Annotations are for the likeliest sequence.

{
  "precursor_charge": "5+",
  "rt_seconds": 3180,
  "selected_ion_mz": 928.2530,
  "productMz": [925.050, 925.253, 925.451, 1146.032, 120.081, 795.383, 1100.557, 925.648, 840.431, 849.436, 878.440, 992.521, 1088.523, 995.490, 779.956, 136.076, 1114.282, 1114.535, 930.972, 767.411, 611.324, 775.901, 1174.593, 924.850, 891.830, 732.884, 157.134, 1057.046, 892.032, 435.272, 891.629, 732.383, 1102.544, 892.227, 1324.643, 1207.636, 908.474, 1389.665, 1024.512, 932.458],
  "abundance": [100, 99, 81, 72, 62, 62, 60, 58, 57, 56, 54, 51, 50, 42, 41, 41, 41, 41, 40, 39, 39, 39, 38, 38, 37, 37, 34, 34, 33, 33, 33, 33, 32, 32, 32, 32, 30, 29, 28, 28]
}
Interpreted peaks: 925.050 = precursor-NH3^5+i | 925.253 = precursor-NH3^5+2i | 925.451 = precursor-NH3^5+3i | 1146.032 = b20^2 | 120.081 = immonium F | 795.383 = y6 | 1100.557 = y18^2 | 840.431 = b15-H2O^2 | 849.436 = b15^2 | 992.521 = y16^2 | 1088.523 = b19^2 | 995.490 = b17^2 | 136.076 = immonium Y | 930.972 = b16^2 | 611.324 = b11^2 | 775.901 = b14^2 | 924.850 = precursor-NH3^5 | 732.884 = b13^2+i | 157.134 = a2 | 1057.046 = y17^2 | 435.272 = y3 | 732.383 = b13^2 | 1324.643 = y22^2 | 908.474 = y7
First choice: ALSSQHQARIEIESFYEGEDFSETLTRAKFEELNMDLFR (prob. 90%)
Calculated monoisotopic mass: 4636.2180 Da | Precursor mass error: +2.3 ppm | Species: Homo sapiens | Precursor neutral mass: 4636.229 Da | Residues the ladder does not order: A1-E11, I12-E13, G18-E19, T24-E32, N34-D36, L37-R39

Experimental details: The specimen is from Homo sapiens. The proteins underwent trypsin digestion. MS/MS fragmentation: HCD.